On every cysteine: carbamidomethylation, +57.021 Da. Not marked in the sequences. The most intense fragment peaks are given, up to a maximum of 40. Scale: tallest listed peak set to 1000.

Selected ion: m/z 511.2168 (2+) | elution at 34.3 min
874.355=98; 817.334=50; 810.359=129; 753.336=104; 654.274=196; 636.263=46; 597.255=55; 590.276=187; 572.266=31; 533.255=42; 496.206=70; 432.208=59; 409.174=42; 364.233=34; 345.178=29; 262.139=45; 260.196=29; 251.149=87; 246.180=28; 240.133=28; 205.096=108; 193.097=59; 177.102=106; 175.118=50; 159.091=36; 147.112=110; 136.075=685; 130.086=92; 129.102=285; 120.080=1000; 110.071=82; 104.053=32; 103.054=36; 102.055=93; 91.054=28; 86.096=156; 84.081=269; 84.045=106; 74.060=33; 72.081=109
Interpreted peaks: 147.112 y1 +K | 262.139 y2 +D | 409.174 y3 +M(+15.99) | 496.206 y4 +S | 597.255 y5 +T | 654.274 y6 +G | 817.334 y7 +Y | 874.355 y8 +G | 205.096 b2 +FG | 129.102 y1-H2O | 130.086 y1-NH3 | 345.178 y3-CH4SO | 432.208 y4-CH4SO | 533.255 y5-CH4SO | 590.276 y6-CH4SO | 636.263 y6-H2O | 753.336 y7-CH4SO | 810.359 y8-CH4SO | 177.102 a2 | 74.060 Imm-T | 84.081 Imm-K-NH3 | 104.053 Imm-M | 120.080 Imm-F | 136.075 Imm-Y
Matches:
1. FGYGTSM(+15.99)DK, very strong, 99%
Mods: oxidation on M7; Elemental formula: C44H64N10O16S; Error: -3.1 ppm; Share of listed intensity explained: 80%; Cleavages seen: 8 of 8; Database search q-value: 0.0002; Precursor neutral mass: 1020.419 Da; Stretches of unproven order: none

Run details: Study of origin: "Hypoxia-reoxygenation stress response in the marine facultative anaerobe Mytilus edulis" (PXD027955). Sample origin: Mytilus edulis. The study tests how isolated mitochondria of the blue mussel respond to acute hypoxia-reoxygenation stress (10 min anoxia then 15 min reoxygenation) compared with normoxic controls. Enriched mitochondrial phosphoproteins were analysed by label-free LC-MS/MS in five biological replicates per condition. Conditions of this sample: material: digestive gland mitochondria; extract: phosphoprotein enrichment; treatment: hypoxia-reoxygenation (10 min anoxia, 15 min reoxygenation). The sample was digested using trypsin. Source instrument: Q Exactive.